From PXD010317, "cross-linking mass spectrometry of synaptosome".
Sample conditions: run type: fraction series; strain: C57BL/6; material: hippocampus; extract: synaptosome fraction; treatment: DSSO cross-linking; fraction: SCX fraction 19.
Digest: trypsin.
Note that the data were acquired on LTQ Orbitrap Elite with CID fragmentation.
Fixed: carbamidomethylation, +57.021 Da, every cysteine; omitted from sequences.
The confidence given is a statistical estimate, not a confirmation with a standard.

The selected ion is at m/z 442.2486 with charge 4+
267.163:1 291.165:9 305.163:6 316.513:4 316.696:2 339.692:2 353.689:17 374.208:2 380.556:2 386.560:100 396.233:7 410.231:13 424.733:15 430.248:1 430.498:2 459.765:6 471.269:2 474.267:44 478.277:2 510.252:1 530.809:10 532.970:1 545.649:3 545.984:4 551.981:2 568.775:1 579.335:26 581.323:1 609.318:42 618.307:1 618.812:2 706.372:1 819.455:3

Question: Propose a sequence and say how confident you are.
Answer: MAHLGVPIVTDSTLRR
Confidence in the match: 99%

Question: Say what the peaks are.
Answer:
* 386.56 = y10^3
* 474.27 = y8^2
* 609.32 = b6
* 579.34 = y10^2
* 353.69 = b7^2
* 424.73 = y7^2
* 410.23 = b8^2
* 530.81 = y9^2
* 459.77 = b9^2
* 305.16 = b6^2
* 545.98 = y15^3 13C
* 316.51 = y8^3
* 545.65 = y15^3
* 819.46 = b8
* 316.70 = y5^2
* 374.21 = y6^2
* 706.37 = b7
* 510.25 = b5
* 581.32 = a6

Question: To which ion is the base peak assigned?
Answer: The ion y10^3 accounts for m/z 386.560: the last 10 residues (PIVTDSTLRR), charge 3+.

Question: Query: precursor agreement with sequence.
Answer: The m/z calculates to 442.2490, so the error is -0.9 ppm.

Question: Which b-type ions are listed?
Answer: b5, b6, b7, b8 and b9.